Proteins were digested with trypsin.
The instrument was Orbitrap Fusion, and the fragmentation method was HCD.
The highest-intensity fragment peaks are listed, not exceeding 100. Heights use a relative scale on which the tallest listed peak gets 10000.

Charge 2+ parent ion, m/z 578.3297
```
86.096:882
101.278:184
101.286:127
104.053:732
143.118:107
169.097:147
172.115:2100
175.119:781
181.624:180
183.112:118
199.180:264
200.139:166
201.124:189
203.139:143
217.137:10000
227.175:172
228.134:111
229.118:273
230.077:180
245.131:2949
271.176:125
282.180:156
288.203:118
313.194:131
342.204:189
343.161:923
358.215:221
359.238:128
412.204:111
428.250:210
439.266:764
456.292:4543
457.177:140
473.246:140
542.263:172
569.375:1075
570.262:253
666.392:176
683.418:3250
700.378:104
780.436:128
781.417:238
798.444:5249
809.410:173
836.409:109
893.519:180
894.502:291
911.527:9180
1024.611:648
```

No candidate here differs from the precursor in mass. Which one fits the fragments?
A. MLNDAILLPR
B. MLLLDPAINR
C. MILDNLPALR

Result: C, MILDNLPALR. Count the b and y ions that match: 4 for A, 6 for B and 12 for C.

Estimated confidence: confident, 99%
Peak annotations:
* 86.10 = imm L/I
* 104.05 = imm M
* 169.10 = internal PA
* 175.12 = y1
* 199.18 = internal IL-CO
* 200.14 = internal NL-CO
* 201.12 = internal LD-CO
* 217.14 = a2
* 227.18 = internal IL
* 228.13 = internal NL
* 229.12 = internal LD
* 230.08 = internal DN
* 245.13 = b2
* 271.18 = y2-NH3
* 282.18 = internal LPA
* 288.20 = y2
* 343.16 = internal LDN
* 358.22 = b3
* 359.24 = y3
* 439.27 = y4-NH3
* 456.29 = y4
* 473.25 = b4
* 569.38 = y5
* 570.26 = b5-NH3
* 666.39 = y6-NH3
* 683.42 = y6
* 780.44 = y7-H2O
* 781.42 = y7-NH3
* 798.44 = y7
* 893.52 = y8-H2O
* 894.50 = y8-NH3
* 911.53 = y8
* 1024.61 = y9